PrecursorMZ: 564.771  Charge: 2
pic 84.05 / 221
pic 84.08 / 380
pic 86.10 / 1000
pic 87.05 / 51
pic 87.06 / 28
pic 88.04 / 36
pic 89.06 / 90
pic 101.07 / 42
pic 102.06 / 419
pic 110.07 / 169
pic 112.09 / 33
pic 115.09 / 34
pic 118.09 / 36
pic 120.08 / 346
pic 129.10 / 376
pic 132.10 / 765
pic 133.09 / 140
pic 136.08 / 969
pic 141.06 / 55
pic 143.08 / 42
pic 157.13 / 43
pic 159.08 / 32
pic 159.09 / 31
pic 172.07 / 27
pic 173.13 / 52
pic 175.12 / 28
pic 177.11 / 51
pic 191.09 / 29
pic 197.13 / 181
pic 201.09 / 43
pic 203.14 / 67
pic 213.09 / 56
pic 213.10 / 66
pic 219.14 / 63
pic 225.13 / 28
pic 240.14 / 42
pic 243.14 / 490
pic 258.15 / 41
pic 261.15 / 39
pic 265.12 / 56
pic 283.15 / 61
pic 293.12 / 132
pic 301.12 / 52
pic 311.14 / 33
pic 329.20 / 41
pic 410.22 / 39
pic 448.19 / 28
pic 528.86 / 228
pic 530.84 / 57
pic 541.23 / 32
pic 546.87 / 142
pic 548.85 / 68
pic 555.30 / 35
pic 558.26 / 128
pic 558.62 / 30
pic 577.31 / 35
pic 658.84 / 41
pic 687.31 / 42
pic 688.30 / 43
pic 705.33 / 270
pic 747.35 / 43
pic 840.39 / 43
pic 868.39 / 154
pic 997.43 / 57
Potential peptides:
1. KENGEFYEL (very high)
Molecular formula: C51H73N11O18
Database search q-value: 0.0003
Protein: Single-minded homolog 2 (SIM2, Q14190)
Species: Homo sapiens
Observed mass: 1127.527 Da
Order not shown by the fragments: K1-E2, N3-E5
Fragment ions:
| m/z | ion |
|---|---|
| 84.05 | immonium E-H2O |
| 84.08 | immonium K-NH3 |
| 86.10 | immonium L/I |
| 87.06 | immonium N |
| 102.06 | immonium E |
| 120.08 | immonium F |
| 132.10 | y1 |
| 136.08 | immonium Y |
| 172.07 | NG internal |
| 240.14 | b2-H2O |
| 243.14 | y2-H2O |
| 258.15 | b2 |
| 261.15 | y2 |
| 265.12 | YE-CO internal |
| 283.15 | FY-CO internal |
| 293.12 | YE internal |
| 301.12 | ENG internal |
| 311.14 | FY internal |
| 448.19 | NGEF internal |
| 541.23 | b5-NH3 |
| 558.26 | b5 |
| 687.31 | b6-H2O |
| 688.30 | b6-NH3 |
| 705.33 | b6 |
| 840.39 | a7 |
| 868.39 | b7 |
| 997.43 | b8 |

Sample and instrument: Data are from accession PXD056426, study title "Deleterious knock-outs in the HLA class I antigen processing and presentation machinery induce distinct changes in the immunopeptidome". The sample material stems from Homo sapiens. Experimental condition: strain: HAP1; material: cultured cells; extract: HLA class I immunopeptides (W6/32 immunoprecipitation). Sample preparation did not include digestion with a protease. MS/MS on Q Exactive HF, fragmentation by HCD.